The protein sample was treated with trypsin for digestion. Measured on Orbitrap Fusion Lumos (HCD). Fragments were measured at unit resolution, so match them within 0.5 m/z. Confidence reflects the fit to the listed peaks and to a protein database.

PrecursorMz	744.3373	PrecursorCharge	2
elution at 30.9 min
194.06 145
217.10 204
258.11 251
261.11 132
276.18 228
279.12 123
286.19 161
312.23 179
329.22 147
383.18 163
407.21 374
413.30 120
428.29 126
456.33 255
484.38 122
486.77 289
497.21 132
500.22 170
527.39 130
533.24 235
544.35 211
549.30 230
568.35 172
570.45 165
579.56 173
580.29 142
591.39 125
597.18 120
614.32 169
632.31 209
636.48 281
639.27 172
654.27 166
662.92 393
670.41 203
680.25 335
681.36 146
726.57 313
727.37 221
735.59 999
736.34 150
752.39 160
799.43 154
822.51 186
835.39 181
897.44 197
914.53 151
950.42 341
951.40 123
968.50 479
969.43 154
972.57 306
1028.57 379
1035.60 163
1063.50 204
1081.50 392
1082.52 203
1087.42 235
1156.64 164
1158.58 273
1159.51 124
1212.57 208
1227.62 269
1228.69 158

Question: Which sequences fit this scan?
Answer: ESIADHDEAIMEK (0.99)

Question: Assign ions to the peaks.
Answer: 217.10 [b2], 276.18 [y2], 312.23 [b3-H2O], 383.18 [b4-H2O], 407.21 [y3], 486.77 [y8^2], 544.35 [y9^2], 591.39 [y5], 636.48 [y11^2], 680.25 [y12^2], 735.59 [parent-H2O^2], 835.39 [y7], 897.44 [b8], 950.42 [b9-H2O], 951.40 [b9-H2O 13C], 968.50 [b9], 969.43 [b9 13C], 972.57 [y8], 1063.50 [b10-H2O], 1081.50 [b10], 1082.52 [b10 13C], 1087.42 [y9], 1158.58 [y10], 1159.51 [y10 13C], 1212.57 [b11]

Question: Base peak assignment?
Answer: m/z 735.59 represents parent-H2O^2, namely the whole peptide after loss of water.

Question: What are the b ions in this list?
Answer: b2, b8, b9, b10 and b11.

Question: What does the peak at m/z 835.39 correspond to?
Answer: The peak at m/z 835.39 comes from y7, that is, the last 7 residues (DEAIMEK), charge 1+.